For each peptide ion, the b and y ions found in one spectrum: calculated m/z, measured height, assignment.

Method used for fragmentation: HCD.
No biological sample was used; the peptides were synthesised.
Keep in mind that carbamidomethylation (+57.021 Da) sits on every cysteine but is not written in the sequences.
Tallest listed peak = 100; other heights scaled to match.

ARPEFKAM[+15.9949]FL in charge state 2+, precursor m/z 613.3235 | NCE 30
* (132.102, 6) (y1)
* (228.146, 97) (b2)
* (279.170, 69) (y2)
* (365.206, 3) (b6^2)
* (400.724, 26) (b7^2)
* (426.206, 31) (y3)
* (454.241, 46) (b4)
* (474.242, 100) (b8^2)
* (497.243, 9) (y4)
* (499.754, 23) (y8^2)
* (547.776, 100) (b9^2)
* (577.805, 6) (y9^2)
* (601.309, 51) (b5)
* (625.338, 11) (y5)
* (729.404, 100) (b6)
* (800.441, 77) (b7)
* (947.477, 31) (b8)
* (998.502, 49) (y8)

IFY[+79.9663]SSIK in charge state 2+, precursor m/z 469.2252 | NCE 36
* (147.113, 41) (y1)
* (260.197, 25) (y2)
* (261.160, 13) (b2)
* (347.229, 27) (y3)
* (412.683, 4) (y6^2)
* (434.261, 43) (y4)
* (504.189, 10) (b3)
* (677.291, 77) (y5)
* (824.359, 100) (y6)

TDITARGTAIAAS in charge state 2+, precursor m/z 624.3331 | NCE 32
* (106.050, 18) (y1)
* (177.087, 39) (y2)
* (217.082, 3) (b2)
* (248.124, 9) (y3)
* (408.714, 3) (b8^2)
* (444.233, 31) (b9^2)
* (500.775, 13) (b10^2)
* (536.293, 5) (b11^2)
* (571.812, 2) (b12^2)
* (658.352, 6) (b6)
* (746.416, 2) (y8)
* (816.421, 7) (b8)
* (887.458, 100) (b9)
* (918.500, 4) (y10)
* (1000.542, 77) (b10)
* (1071.579, 68) (b11)
* (1142.616, 5) (b12)

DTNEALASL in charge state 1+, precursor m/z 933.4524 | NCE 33
* (132.102, 3) (y1)
* (217.082, 22) (b2)
* (219.134, 22) (y2)
* (290.171, 7) (y3)
* (331.125, 34) (b3)
* (403.255, 3) (y4)
* (460.167, 99) (b4)
* (474.292, 1) (y5)
* (531.205, 100) (b5)
* (644.289, 33) (b6)
* (715.326, 12) (b7)

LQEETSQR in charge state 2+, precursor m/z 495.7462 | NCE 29
* (175.119, 7) (y1)
* (242.150, 38) (b2)
* (303.178, 2) (y2)
* (371.193, 3) (b3)
* (390.210, 9) (y3)
* (439.204, 7) (y7^2)
* (491.257, 14) (y4)
* (620.300, 21) (y5)
* (749.342, 100) (y6)
* (877.401, 6) (y7)

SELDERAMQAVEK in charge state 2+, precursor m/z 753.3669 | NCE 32
* (147.113, 78) (y1)
* (217.082, 52) (b2)
* (276.155, 76) (y2)
* (330.166, 11) (b3)
* (375.224, 30) (y3)
* (401.190, 3) (b7^2)
* (445.193, 7) (b4)
* (446.261, 26) (y4)
* (466.753, 4) (y8^2)
* (530.740, 33) (b9^2)
* (531.274, 73) (y9^2)
* (566.259, 35) (b10^2)
* (574.235, 4) (b5)
* (574.320, 8) (y5)
* (588.788, 6) (y10^2)
* (615.793, 3) (b11^2)
* (645.330, 27) (y11^2)
* (705.360, 5) (y6)
* (709.851, 4) (y12^2)
* (730.337, 13) (b6)
* (776.397, 8) (y7)
* (801.374, 12) (b7)
* (932.414, 38) (b8)
* (1060.473, 44) (b9)
* (1131.510, 100) (b10)
* (1176.568, 10) (y10)
* (1230.578, 78) (b11)
* (1289.652, 8) (y11)
* (1359.621, 52) (b12)

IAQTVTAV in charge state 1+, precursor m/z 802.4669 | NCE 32
* (185.128, 38) (b2)
* (189.123, 8) (y2)
* (290.171, 22) (y3)
* (313.187, 100) (b3)
* (389.239, 6) (y4)
* (414.235, 77) (b4)
* (490.287, 3) (y5)
* (513.303, 17) (b5)
* (614.351, 11) (b6)
* (618.346, 3) (y6)
* (685.388, 8) (b7)

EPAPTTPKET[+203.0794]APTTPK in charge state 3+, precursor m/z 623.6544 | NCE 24
* (227.103, 11) (b2)
* (244.166, 26) (y2)
* (272.160, 19) (y5^2)
* (298.140, 4) (b3)
* (307.679, 4) (y6^2)
* (543.314, 59) (y5)
* (614.351, 11) (y6)
* (636.838, 28) (y10^2)
* (687.362, 13) (y11^2)
* (737.885, 5) (y12^2)
* (786.412, 100) (y13^2)
* (821.930, 40) (y14^2)
* (822.436, 39) (b8)

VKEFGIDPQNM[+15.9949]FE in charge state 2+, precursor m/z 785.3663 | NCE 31
* (148.060, 25) (y1)
* (228.171, 33) (b2)
* (295.129, 71) (y2)
* (357.213, 35) (b3)
* (442.164, 22) (y3)
* (504.282, 15) (b4)
* (556.207, 25) (y4)
* (561.303, 12) (b5)
* (564.788, 25) (b10^2)
* (638.306, 39) (b11^2)
* (674.387, 81) (b6)
* (684.266, 9) (y5)
* (781.319, 89) (y6)
* (789.414, 100) (b7)
* (896.345, 30) (y7)
* (1014.525, 22) (b9)
* (1066.451, 7) (y9)
* (1128.568, 18) (b10)
* (1275.604, 18) (b11)